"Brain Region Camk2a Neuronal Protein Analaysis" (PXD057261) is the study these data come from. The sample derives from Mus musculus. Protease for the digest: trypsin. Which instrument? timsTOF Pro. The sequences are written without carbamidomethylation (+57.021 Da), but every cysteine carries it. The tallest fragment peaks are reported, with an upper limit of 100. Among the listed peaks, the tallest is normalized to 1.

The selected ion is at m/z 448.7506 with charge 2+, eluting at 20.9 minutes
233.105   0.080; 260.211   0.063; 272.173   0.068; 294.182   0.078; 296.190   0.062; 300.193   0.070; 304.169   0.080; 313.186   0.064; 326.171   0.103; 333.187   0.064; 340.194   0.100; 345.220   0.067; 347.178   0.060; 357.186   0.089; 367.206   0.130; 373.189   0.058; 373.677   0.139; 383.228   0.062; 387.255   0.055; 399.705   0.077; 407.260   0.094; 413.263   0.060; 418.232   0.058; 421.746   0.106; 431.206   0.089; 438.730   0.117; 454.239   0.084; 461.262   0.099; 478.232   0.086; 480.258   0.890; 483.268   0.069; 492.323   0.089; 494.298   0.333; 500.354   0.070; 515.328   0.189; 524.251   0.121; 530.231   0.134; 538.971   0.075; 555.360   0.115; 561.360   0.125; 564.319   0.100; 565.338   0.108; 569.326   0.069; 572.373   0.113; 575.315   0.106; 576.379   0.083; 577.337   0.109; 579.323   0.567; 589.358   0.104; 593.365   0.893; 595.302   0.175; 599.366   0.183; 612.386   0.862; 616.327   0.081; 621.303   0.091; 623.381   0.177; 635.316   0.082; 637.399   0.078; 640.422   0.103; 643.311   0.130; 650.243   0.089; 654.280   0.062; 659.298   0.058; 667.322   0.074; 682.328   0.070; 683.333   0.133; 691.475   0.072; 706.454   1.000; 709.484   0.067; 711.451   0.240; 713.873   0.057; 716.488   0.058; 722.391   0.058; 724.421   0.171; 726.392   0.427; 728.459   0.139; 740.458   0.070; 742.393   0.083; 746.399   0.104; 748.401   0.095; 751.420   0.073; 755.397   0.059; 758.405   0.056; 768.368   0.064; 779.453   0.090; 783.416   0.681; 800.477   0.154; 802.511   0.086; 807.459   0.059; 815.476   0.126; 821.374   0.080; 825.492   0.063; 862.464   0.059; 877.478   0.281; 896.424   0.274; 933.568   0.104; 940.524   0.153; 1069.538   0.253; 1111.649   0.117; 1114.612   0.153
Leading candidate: LGFVFTGR
Reliability: 0.99
Other contenders: n/a
Elemental formula: C43H65N11O10; Theoretical neutral mass: 895.4916 Da; Matched intensity: 19%; Bond coverage: 6 of 7; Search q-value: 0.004; Organism: Mus musculus
Ion assignments: 333.187 y3, 480.258 y4, 564.319 b5, 579.323 y5, 722.391 b7, 726.392 y6, 783.416 y7